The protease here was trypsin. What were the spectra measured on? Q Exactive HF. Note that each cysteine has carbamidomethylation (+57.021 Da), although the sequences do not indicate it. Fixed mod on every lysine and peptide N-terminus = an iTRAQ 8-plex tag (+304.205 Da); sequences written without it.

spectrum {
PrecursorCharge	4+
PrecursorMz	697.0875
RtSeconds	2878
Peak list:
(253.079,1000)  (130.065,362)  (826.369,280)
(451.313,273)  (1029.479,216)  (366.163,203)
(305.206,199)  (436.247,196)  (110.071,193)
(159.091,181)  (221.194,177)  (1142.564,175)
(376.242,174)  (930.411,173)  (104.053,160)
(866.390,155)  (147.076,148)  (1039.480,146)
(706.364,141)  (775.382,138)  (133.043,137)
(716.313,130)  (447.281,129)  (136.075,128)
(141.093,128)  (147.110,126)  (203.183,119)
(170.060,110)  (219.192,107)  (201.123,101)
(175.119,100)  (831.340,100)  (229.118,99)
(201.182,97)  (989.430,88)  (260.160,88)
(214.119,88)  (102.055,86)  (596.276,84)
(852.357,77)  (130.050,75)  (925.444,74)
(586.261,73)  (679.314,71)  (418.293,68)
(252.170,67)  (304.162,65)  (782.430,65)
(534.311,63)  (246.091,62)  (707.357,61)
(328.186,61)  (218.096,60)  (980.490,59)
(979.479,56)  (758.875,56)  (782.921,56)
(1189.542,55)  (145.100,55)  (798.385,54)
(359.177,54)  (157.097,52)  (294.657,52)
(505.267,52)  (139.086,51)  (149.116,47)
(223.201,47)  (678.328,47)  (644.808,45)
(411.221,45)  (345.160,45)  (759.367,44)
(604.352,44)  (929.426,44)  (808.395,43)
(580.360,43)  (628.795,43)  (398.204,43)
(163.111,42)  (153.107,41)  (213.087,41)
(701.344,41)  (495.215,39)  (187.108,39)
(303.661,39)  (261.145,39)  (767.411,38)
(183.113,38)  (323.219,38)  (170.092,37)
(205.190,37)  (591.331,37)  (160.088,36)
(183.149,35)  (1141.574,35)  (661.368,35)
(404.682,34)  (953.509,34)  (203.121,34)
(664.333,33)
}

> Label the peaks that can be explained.
- y2, 261.145
- y3, 398.204
- y5, 586.261
- y7, 852.357
- y8, 989.430
- y8++, 495.215
- y10, 1189.542
- y11++, 644.808
- y12++, 701.344
- y13++, 758.875
- y14++, 808.395
- y17++, 980.490
- b1, 436.247
- b2, 596.276
- b4, 826.369
- b5, 925.444
- b6, 1039.480
- y1-H2O, 130.050
- b3-H2O, 679.314
- Imm-E, 102.055
- Imm-M, 104.053
- Imm-H, 110.071
- Imm-C(cam), 133.043

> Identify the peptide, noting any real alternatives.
{"MCTEVNMVDLVTVHHEMGHIE": "almost certain"}

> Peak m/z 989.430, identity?
At m/z 989.430 the ion is y8, which denotes the last 8 residues (HHEMGHIE), charge 1+.

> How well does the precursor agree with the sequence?
The m/z calculates to 697.0825, so the error is +7.1 ppm.

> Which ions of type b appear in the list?
b1, b2, b4, b5 and b6.